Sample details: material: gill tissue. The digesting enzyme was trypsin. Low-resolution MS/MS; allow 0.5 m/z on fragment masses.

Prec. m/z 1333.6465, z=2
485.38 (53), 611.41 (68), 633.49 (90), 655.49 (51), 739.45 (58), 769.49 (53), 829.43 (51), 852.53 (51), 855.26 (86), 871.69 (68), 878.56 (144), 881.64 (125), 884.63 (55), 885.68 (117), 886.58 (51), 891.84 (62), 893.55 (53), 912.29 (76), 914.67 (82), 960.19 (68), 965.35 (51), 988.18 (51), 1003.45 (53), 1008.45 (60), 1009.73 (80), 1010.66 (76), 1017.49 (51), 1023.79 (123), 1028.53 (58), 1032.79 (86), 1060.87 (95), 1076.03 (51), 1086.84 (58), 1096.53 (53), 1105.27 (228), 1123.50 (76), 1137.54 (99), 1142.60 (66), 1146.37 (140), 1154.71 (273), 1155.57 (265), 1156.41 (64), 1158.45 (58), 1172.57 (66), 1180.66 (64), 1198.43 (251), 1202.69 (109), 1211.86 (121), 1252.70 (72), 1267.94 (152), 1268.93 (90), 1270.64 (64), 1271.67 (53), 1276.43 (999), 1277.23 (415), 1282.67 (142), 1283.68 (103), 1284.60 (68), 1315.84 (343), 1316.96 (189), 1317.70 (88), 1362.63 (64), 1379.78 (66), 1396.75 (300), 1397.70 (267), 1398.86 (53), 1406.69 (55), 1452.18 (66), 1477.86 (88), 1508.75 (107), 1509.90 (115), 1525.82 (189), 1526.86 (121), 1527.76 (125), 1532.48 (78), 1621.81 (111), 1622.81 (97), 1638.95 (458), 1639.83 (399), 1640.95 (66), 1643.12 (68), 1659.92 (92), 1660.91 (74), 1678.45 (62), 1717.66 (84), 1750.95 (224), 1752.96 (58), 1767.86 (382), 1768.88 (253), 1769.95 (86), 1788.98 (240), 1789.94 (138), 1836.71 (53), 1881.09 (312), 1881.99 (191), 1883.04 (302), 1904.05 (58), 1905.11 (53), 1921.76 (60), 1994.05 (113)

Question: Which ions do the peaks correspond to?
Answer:
633.49	y(6)
769.49	b(8)-17
871.69	a(9)
878.56	y(8)
881.64	b(9)-18
884.63	y(15)^2
1028.53	b(10)
1060.87	y(18)-18^2
1105.27	y(19)^2
1137.54	y(10)-17
1154.71	y(10) or y(20)^2
1198.43	y(21)^2
1252.70	b(12)-18
1270.64	b(12)
1271.67	b(12)+i
1276.43	y(23)^2
1282.67	y(11)
1283.68	y(11)+i
1379.78	y(12)-17
1396.75	y(12)
1397.70	y(12)+i
1508.75	y(13)-17
1509.90	y(13)-17+i
1525.82	y(13)
1526.86	y(13)+i
1621.81	y(14)-17
1622.81	y(14)-17+i
1638.95	y(14)
1639.83	y(14)+i
1659.92	b(15)
1660.91	b(15)+i
1750.95	y(15)-17
1767.86	y(15)
1768.88	y(15)+i
1788.98	b(16)
1789.94	b(16)+i
1881.09	y(16)
1881.99	y(16)+i

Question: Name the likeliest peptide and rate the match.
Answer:
#1 DGVSVAQEIELENKFENMGAQMVK | 0.99